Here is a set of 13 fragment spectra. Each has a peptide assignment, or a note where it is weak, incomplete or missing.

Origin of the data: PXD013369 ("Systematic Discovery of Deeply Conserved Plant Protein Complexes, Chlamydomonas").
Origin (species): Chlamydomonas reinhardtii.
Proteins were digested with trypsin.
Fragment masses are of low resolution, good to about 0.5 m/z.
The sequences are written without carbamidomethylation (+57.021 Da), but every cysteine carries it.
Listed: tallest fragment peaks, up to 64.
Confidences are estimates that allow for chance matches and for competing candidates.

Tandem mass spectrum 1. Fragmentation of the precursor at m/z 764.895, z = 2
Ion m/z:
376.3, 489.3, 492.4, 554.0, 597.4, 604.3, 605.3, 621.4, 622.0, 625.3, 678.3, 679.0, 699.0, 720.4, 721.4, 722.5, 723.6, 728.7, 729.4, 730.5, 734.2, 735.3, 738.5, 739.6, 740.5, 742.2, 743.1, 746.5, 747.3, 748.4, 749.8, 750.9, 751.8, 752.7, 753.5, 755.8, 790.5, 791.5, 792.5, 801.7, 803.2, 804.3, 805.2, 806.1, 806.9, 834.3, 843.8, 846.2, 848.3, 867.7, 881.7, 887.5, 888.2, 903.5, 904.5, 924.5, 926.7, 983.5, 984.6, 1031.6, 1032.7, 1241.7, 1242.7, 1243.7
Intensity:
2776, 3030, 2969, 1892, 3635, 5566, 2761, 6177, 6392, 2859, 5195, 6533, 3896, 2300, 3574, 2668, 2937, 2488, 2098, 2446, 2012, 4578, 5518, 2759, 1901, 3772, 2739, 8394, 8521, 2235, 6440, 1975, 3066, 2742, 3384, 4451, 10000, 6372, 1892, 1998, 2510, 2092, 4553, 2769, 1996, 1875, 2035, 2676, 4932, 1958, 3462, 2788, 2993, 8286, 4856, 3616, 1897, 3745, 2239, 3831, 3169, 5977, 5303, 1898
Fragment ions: y4 at 376.3, y5 at 489.3, y6 at 604.3, y7 at 790.5, y8 at 903.5, y9 at 1031.6, y11 at 1241.7, y11 2+ at 621.4, b6 at 625.3, b7 at 738.5, b8 at 924.5, a6 at 597.4, precursor-H2O 2+ at 755.8, y6 isotope at 605.3, b7 isotope at 739.6, y7 isotope at 791.5, y8 isotope at 904.5, y9 isotope at 1032.7, y11 isotope at 1242.7
Possible sequences:
1) ATNPLQLWDLGSGR as its M+1 isotope | 99%
Elemental formula: C67H106N20O21 | Monoisotopic mass: 1526.7841 Da | Share of listed intensity explained: 38% | Backbone bonds with an ion: 7 of 13 | Protein match: Uncharacterized protein (CHLRE_06g305000v5, A0A2K3DR79) | Protein positions: 370-383 | Order taken from the database: A1-N3, P4-L5, G11-R14

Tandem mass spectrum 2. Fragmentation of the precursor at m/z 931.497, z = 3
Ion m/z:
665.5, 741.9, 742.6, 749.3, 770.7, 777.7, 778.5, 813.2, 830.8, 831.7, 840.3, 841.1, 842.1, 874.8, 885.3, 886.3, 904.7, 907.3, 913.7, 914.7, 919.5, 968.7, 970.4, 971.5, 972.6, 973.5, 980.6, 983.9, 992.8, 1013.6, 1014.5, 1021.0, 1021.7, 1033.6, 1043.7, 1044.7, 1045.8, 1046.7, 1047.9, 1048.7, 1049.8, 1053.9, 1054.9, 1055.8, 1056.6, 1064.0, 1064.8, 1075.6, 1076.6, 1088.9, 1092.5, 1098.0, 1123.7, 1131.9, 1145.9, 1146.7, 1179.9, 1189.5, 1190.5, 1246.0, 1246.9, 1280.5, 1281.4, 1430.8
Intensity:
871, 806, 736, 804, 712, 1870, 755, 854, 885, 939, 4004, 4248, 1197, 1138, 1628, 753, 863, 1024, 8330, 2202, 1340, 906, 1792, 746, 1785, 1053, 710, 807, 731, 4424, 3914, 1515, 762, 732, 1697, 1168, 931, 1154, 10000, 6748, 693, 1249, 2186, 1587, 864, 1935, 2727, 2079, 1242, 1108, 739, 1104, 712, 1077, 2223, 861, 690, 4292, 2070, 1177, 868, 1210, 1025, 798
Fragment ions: y14 2+ at 749.3, y15 2+ at 777.7, y16 2+ at 813.2, y17 2+ at 841.1, y18 2+ at 885.3, y19 2+ at 913.7, y20 2+ at 970.4, y21 2+ at 1021.0, y22 2+ at 1064.0, y23 2+ at 1145.9, y24 2+ at 1189.5, y25 2+ at 1246.0, y26 3+ at 874.8, b6 at 665.5, b11-H2O at 1092.5
Possible sequences:
1) VAMLSYSTLGSGAGPDVQKVTEAVALVK as its M+1 isotope | 95%
Elemental formula: C123H207N31O40S | Monoisotopic mass: 2790.4837 Da | Share of listed intensity explained: 30% | Backbone bonds with an ion: 13 of 27 | Protein match: Phosphate acetyltransferase (CHLRE_17g699000v5, A0A2K3CNT9) | Protein positions: 673-700 | Order taken from the database: V1-A2, P15-K28

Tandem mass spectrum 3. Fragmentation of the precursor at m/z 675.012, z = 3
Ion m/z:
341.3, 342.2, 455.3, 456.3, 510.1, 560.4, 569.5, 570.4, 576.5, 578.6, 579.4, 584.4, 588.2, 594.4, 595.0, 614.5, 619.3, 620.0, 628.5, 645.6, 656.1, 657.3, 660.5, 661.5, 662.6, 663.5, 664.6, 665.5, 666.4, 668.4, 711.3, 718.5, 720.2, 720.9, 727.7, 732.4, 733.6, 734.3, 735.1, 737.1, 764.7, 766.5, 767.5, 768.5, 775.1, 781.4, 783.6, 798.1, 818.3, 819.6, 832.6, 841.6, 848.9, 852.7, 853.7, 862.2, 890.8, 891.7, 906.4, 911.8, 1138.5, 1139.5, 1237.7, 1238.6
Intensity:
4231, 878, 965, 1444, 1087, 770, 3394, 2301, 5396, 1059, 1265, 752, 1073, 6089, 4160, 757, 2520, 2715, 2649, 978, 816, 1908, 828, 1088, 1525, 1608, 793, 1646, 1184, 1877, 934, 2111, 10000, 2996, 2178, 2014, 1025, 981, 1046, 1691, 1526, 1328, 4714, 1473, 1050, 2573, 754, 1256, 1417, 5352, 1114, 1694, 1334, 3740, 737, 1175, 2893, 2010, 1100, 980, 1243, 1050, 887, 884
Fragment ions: y3 at 341.3, y4 at 456.3, y5 at 569.5, y6 at 668.4, y7 at 767.5, y13 2+ at 734.3, y14 2+ at 798.1, y15 2+ at 862.2, y16 2+ at 911.8, b10 2+ at 578.6, b13 2+ at 727.7, b15 2+ at 841.6, b7-H2O at 732.4, b13-H2O 2+ at 718.5, b14-H2O 2+ at 775.1, b15-H2O 2+ at 832.6, b7-H2O isotope at 733.6, y7 isotope at 768.5
Possible sequences:
1) EAVQQGHQYDVVVLDPPK as its M+1 isotope | 99%
Elemental formula: C90H140N24O29 | Monoisotopic mass: 2021.0218 Da | Share of listed intensity explained: 27% | Backbone bonds with an ion: 10 of 17 | Protein match: PUA domain-containing protein (CHLRE_16g649400v5, A0A2K3CSS2) | Protein positions: 574-591 | Order taken from the database: E1-A2, G6-D10, P16-K18

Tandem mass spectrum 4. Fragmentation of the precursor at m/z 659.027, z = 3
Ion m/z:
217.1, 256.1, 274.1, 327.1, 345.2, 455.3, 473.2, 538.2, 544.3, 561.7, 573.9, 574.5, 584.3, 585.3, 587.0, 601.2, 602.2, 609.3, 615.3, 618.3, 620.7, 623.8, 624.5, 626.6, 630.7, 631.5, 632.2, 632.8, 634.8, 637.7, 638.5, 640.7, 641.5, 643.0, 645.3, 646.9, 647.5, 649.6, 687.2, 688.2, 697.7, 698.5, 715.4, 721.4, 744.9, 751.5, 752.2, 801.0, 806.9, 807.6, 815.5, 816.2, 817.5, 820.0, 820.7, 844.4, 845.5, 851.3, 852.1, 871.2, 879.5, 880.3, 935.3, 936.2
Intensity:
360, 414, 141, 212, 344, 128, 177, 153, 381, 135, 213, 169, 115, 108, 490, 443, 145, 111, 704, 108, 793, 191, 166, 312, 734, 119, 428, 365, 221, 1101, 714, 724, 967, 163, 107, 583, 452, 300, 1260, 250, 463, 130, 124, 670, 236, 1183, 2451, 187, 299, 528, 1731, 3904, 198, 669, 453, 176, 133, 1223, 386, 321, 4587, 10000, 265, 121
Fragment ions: y11 2+ at 573.9, y14 2+ at 751.5, y15 2+ at 815.5, y16 2+ at 851.3, y17 2+ at 879.5, b2 at 217.1, b4 at 345.2, b3-H2O at 256.1, b4-H2O at 327.1, y13 2+ or a7 at 687.2
Possible sequences:
1) DTGAQELLDTLALSSAIKK as its M+1 isotope | 90%
Elemental formula: C85H148N22O31 | Monoisotopic mass: 1973.0681 Da | Share of listed intensity explained: 25% | Backbone bonds with an ion: 5 of 18 | Protein match: Uncharacterized protein (CHLRE_16g695050v5, A0A2K3CS97) | Protein positions: 469-487 | Order taken from the database: D1-T2, E6-L8, D9-K19

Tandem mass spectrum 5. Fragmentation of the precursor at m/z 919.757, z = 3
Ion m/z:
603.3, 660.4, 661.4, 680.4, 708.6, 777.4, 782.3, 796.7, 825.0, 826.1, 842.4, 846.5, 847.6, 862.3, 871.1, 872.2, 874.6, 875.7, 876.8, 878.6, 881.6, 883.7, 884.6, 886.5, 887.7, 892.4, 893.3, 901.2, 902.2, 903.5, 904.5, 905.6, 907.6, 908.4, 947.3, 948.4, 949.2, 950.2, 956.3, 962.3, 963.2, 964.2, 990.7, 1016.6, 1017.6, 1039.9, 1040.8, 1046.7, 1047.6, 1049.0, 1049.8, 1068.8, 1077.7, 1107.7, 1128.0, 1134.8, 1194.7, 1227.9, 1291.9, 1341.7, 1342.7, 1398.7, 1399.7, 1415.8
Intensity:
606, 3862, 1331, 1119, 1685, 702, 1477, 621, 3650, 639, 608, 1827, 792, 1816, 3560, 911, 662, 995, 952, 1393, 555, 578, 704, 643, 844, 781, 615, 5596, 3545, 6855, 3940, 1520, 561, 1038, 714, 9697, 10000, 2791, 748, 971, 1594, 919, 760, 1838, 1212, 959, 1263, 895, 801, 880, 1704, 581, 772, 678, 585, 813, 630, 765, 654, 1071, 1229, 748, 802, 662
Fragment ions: y4 at 603.3, y5 at 660.4, y6 at 846.5, y7 at 903.5, y8 at 1016.6, y12 at 1415.8, y12 2+ at 708.6, y13 2+ at 782.3, y17 2+ at 962.3, y18 2+ at 990.7, b6 at 777.4, b10 at 1107.7, b11 at 1194.7, b12 at 1341.7, b13 at 1398.7, b16 2+ at 871.1, b19 2+ at 1049.0, b20 2+ at 1077.7, b21 2+ at 1134.8, y7-NH3 at 886.5, y5 isotope at 661.4, y6 isotope at 847.6, y8 isotope at 1017.6, b13 isotope at 1399.7
Possible sequences:
1) KWSFDLGDGTSFGPNMIGWGNWQR as its M+1 isotope | 70%
2) KWSFDLGDGTSFGPN(deam)MIGWGNWQR | 30%
The 1 Da shift has two readings: isotope or deamidation.
Protein match: GH16 domain-containing protein (CHLRE_02g115950v5, A0A2K3E3A1) | Protein positions: 52-75

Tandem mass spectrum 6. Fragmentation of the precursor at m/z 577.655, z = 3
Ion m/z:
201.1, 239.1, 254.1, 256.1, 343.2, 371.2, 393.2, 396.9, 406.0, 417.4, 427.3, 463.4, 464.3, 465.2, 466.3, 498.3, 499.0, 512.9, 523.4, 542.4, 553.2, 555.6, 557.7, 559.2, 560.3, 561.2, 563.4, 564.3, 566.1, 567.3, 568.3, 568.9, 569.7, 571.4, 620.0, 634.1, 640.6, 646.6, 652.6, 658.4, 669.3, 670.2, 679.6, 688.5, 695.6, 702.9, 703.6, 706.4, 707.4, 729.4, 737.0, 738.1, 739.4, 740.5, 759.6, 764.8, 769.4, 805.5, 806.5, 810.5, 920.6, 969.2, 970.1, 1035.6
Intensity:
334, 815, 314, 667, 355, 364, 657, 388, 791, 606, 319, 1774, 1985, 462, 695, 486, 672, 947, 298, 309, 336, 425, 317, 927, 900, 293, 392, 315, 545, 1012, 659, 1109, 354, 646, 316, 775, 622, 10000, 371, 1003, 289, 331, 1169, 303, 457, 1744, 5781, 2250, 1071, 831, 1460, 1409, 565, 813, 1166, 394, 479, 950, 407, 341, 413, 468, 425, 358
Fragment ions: y3 at 393.2, y4 at 464.3, y6 at 706.4, y7 at 805.5, y8 at 920.6, y9 at 1035.6, b2 at 256.1, b4 at 466.3, b5 at 567.3, b6 at 695.6, b7 at 810.5, b8 2+ at 463.4, b9 2+ at 512.9, b2-NH3 at 239.1, y13-NH3 2+ or y13-H2O 2+ at 729.4, y4 isotope at 465.2, y6 isotope at 707.4, y7 isotope at 806.5
Possible sequences:
1) VRPITKDDVEIAFAR as its M+1 isotope | 99%
Elemental formula: C77H128N22O23 | Monoisotopic mass: 1728.9523 Da | Share of listed intensity explained: 28% | Backbone bonds with an ion: 9 of 14 | Protein match: Prokaryotic-type class I peptide chain release factors domain-containing protein (CHLRE_02g101800v5, A0A2K3E2C1) | Protein positions: 84-98 | Order taken from the database: V1-R2, P3-I4, E10-I11, F13-R15

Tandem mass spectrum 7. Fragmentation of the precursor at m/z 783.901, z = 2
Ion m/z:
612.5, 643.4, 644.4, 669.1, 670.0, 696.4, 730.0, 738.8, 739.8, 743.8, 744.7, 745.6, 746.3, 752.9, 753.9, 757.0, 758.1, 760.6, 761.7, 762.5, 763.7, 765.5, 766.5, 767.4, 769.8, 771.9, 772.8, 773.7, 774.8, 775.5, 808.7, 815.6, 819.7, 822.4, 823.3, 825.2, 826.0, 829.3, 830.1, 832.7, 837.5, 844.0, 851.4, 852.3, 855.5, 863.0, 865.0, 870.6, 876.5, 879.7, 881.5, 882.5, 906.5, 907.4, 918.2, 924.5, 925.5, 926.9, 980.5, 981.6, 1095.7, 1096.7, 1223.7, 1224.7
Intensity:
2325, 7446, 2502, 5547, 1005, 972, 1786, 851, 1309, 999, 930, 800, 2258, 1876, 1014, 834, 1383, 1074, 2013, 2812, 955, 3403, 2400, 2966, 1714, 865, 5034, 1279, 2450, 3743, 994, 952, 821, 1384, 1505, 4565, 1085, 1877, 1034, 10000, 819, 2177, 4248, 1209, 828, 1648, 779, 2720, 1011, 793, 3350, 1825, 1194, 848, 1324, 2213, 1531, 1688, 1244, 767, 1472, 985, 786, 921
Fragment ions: y7 at 643.4, y9 at 881.5, y10 at 980.5, y11 at 1095.7, y13 at 1223.7, y13 2+ at 612.5, y14 2+ at 669.1, b9 at 924.5, b9-H2O at 906.5, y7 isotope at 644.4, y9 isotope at 882.5, b9-H2O isotope at 907.4, b9 isotope at 925.5, y10 isotope at 981.6, y11 isotope at 1096.7
Possible sequences:
1) MVLGADVTHPTGAAAR | 85%
2) another sequence or form | 15%
Elemental formula: C66H111N21O21S | Monoisotopic mass: 1565.7984 Da | Share of listed intensity explained: 27% | Backbone bonds with an ion: 6 of 15 | Order taken from the database: M1-V2, G4-A5, T8-H9, P10-R16

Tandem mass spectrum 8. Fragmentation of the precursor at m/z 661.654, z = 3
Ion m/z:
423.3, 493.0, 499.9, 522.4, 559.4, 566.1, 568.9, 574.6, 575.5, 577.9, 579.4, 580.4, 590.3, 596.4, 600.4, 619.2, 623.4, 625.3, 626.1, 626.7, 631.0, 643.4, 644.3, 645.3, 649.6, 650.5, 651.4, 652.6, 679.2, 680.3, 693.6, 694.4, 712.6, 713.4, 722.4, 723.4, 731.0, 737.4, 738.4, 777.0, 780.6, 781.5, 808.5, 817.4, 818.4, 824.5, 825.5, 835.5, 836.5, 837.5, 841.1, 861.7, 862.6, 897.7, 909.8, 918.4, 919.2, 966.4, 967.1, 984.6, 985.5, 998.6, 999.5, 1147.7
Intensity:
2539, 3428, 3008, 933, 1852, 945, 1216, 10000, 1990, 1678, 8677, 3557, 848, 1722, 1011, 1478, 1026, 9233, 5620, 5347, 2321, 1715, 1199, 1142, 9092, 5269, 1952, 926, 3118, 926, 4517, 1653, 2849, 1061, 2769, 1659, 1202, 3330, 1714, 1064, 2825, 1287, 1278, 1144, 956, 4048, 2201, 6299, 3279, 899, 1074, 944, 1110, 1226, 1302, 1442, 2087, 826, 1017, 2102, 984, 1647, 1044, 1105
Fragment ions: y3 at 423.3, y4 at 522.4, y5 at 579.4, y6 at 650.5, y7 at 737.4, y8 at 824.5, y9 at 984.6, y9 2+ at 493.0, y10 at 1147.7, y10 2+ at 574.6, y11 2+ at 631.0, y12 2+ at 712.6, y14 2+ at 841.1, y15 2+ at 897.7, b5 at 559.4, b6 at 722.4, b7 at 835.5, b8 at 998.6, b8 2+ at 499.9, b10 2+ at 623.4, b13 2+ at 731.0, b14 2+ at 780.6, b16 2+ at 918.4, b7-H2O at 817.4, b12-H2O 2+ at 693.6, y5 isotope at 580.4, y6 isotope at 651.4, b6 isotope at 723.4, y7 isotope at 738.4, y8 isotope at 825.5, b7 isotope at 836.5, y9 isotope at 985.5, b8 isotope at 999.5
Possible sequences:
1) STLEQYIYCSSAGVYLK as its M+1 isotope | 99%
Elemental formula: C89H136N20O29S | Monoisotopic mass: 1980.9503 Da | Share of listed intensity explained: 59% | Backbone bonds with an ion: 13 of 16 | Protein match: 38 kDa ribosome-associated protein (Rap38, Q6Y682) | Protein positions: 159-175 | Order taken from the database: S1-T2, E4-Q5, Y15-L16

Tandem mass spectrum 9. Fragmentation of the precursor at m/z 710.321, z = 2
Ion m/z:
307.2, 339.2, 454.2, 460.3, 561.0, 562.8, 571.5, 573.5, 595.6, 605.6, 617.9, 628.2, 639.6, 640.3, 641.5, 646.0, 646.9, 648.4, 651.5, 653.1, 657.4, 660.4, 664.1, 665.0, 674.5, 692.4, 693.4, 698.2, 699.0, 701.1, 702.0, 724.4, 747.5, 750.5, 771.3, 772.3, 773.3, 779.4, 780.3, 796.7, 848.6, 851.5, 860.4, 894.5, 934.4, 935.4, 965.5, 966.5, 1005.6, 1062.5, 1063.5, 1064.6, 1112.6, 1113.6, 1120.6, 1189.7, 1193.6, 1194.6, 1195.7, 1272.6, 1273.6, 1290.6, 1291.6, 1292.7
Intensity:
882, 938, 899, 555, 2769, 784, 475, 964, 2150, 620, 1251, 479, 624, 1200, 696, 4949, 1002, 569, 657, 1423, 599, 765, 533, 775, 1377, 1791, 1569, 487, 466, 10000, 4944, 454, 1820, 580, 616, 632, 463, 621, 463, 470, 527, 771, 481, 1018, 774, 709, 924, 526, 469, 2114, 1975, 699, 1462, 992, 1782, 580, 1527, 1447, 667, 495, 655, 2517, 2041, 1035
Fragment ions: y2 at 307.2, y3 at 454.2, y4 at 640.3, y5 at 771.3, y6 at 934.4, y7 at 1005.6, y8 at 1062.5, y9 at 1193.6, y10 at 1290.6, y10 2+ at 646.0, b6 at 648.4, b7 at 779.4, b8 at 965.5, b9 at 1112.6, b10 at 1272.6, y10-NH3 at 1273.6, b3-H2O at 339.2, precursor-H2O 2+ at 701.1, b8 isotope at 966.5, b9 isotope at 1113.6, y9 isotope at 1194.6, y10 isotope at 1291.6
Possible sequences:
1) KPMGAYMWFCK as its M+1 isotope | 99%
Elemental formula: C66H95N15O14S3 | Monoisotopic mass: 1417.6345 Da | Share of listed intensity explained: 46% | Backbone bonds with an ion: 10 of 10 | Protein match: HMG box domain-containing protein (CHLRE_11g480950v5, A0A2K3D8P5) | Protein positions: 81-91 | Order taken from the database: none

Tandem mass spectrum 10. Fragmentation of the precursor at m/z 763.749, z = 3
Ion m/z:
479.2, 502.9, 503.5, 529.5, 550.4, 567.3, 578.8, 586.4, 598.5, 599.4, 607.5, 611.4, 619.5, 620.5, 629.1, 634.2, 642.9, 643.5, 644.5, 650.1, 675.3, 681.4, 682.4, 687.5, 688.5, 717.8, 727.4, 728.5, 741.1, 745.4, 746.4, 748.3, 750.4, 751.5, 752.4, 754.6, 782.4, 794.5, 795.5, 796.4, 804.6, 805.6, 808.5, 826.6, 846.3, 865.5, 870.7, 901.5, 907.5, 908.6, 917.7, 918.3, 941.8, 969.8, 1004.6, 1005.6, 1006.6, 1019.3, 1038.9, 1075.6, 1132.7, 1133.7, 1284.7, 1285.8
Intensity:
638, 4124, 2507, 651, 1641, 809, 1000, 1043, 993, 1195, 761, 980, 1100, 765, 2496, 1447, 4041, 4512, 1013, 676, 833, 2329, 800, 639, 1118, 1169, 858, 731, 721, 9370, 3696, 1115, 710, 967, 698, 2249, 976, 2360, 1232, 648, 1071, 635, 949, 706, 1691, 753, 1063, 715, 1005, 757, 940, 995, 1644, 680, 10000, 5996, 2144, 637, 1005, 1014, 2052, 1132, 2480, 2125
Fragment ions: y4 at 550.4, y5 at 681.4, y6 at 794.5, y7 at 907.5, y8 at 1004.6, y8 2+ at 502.9, y9 at 1075.6, y10 at 1132.7, y14 2+ at 741.1, y16 2+ at 846.3, y19 2+ at 1038.9, b7 at 808.5, b11 2+ at 578.8, b12 2+ at 607.5, b13 at 1284.7, b13 2+ at 642.9, b15 2+ at 748.3, b16 2+ at 804.6, y13-H2O 2+ at 688.5, b13-H2O 2+ at 634.2, b5 or b12-H2O 2+ at 598.5, y6 isotope at 795.5, y8 isotope at 1005.6, y10 isotope at 1133.7, b13 isotope at 1285.8
Possible sequences:
1) VLKQEPISGGFGAPLLMFVER as its M+1 isotope | 99%
Elemental formula: C106H170N26O28S | Monoisotopic mass: 2287.2399 Da | Share of listed intensity explained: 50% | Backbone bonds with an ion: 10 of 20 | Protein match: Uncharacterized protein (CHLRE_02g111800v5, A0A2K3E312) | Protein positions: 169-189 | Order taken from the database: V1-L2, K3-E5, P6-I7, S8-F11, F18-R21

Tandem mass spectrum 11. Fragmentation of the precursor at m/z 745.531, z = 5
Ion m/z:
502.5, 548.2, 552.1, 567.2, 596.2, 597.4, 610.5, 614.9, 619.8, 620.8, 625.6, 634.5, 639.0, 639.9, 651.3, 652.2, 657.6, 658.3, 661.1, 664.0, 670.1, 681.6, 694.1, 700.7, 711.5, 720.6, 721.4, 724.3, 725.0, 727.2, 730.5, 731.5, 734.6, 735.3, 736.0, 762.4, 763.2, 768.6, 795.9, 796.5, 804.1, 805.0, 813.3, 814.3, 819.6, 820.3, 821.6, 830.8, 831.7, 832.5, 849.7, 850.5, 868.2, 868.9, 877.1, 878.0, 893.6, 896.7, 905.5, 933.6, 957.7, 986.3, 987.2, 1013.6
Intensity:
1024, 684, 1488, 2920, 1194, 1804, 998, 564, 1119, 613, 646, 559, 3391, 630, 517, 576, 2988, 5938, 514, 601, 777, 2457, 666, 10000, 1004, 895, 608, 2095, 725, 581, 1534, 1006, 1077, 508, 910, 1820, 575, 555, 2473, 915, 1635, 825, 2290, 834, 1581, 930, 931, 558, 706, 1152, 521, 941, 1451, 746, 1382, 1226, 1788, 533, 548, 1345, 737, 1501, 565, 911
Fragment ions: y9 2+ at 502.5, y15 2+ at 821.6, y17 2+ at 893.6, y20 2+ at 986.3, y22 3+ at 700.7, b20 2+ at 877.1, b8-H2O at 651.3
Possible sequences:
1) TGGSGHN(deam)GYTNGYATGGAGAGGASGPAFHDAPPSEAHLPR as its M+1 isotope | 55%
2) TGGSGHNGYTN(deam)GYATGGAGAGGASGPAFHDAPPSEAHLPR as its M+1 isotope | 25%
3) another sequence or form | 20%
Protein match: Peptidase S59 domain-containing protein (CHLRE_02g086887v5, A0A2K3E0Z7) | Protein positions: 839-878

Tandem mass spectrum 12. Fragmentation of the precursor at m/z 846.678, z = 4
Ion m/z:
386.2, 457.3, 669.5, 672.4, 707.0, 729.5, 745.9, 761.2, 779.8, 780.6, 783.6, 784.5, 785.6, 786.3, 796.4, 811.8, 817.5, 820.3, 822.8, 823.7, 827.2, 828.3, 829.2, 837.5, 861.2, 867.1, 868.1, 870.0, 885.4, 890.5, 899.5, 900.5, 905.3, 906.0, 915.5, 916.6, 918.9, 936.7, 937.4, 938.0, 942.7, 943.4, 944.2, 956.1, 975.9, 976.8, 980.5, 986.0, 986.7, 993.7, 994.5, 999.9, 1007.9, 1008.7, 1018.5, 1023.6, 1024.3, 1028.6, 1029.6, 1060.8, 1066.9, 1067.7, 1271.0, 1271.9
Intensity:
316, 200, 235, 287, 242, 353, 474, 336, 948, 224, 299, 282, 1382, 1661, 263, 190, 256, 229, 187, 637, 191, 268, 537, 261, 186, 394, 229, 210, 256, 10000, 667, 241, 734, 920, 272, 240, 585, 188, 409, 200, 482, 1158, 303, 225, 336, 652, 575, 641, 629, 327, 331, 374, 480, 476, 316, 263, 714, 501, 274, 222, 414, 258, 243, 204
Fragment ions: y4 at 386.2, y7 at 672.4, y8 at 729.5, y23 3+ at 785.6, b6 at 669.5, b8 at 915.5, b9 at 1028.6, y23-H2O 3+ or y23-NH3 3+ at 779.8, y16-H2O 2+ or y16-NH3 2+ at 786.3, b9 isotope at 1029.6
Possible sequences:
1) ALELELDMLPQGQQARPHESPQALGNTAGPGR as its M+2 isotope | 95%
Elemental formula: C143H233N45O48S | Monoisotopic mass: 3380.6895 Da | Share of listed intensity explained: 17% | Backbone bonds with an ion: 6 of 31 | Protein match: RNase III domain-containing protein (CHLRE_11g482841v5, A0A2K3D8V4) | Protein positions: 71-102 | Order taken from the database: A1-L6, D7-M8, P10-L24, N26-A28, G29-R32

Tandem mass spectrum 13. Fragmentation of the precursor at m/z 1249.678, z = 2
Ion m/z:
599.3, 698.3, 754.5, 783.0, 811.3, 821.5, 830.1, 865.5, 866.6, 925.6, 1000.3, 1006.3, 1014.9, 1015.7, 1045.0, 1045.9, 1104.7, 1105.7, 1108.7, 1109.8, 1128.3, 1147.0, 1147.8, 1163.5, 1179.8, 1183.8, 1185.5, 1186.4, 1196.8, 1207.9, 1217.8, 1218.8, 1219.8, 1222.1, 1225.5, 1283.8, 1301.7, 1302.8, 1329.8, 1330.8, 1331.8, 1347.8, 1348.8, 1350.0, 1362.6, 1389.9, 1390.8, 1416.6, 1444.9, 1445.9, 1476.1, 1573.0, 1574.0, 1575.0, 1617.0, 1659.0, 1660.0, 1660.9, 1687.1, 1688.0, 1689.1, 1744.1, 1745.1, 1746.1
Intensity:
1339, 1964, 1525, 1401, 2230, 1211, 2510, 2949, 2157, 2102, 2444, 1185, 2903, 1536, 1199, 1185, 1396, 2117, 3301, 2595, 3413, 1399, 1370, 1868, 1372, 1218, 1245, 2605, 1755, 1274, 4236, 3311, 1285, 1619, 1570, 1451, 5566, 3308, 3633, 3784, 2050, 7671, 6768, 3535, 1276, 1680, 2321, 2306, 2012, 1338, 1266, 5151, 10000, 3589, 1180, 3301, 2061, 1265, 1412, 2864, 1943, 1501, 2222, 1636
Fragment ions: y8 at 754.5, y11 at 1108.7, y12 at 1179.8, y14 at 1347.8, y15 at 1476.1, y16 at 1573.0, y17 at 1687.1, y20 2+ at 1014.9, b6 at 599.3, b7 at 698.3, b8 at 811.3, b9 at 925.6, b14 at 1389.9, b17 at 1744.1, y9-NH3 at 865.5, b13-NH3 at 1301.7, y11 isotope at 1109.8, b13-NH3 isotope at 1302.8, y14 isotope at 1348.8
Possible sequences:
1) AAIVDEVLNPKPAAPEKPAAAAEPK as its M+1 isotope | 75%
2) AAIVDEVLN(deam)PKPAAPEKPAAAAEPK | 15%
The 1 Da shift has two readings: isotope or deamidation.
Protein match: NAD(P)-binding domain-containing protein (CHLRE_06g269050v5, A0A2K3DN68) | Protein positions: 454-478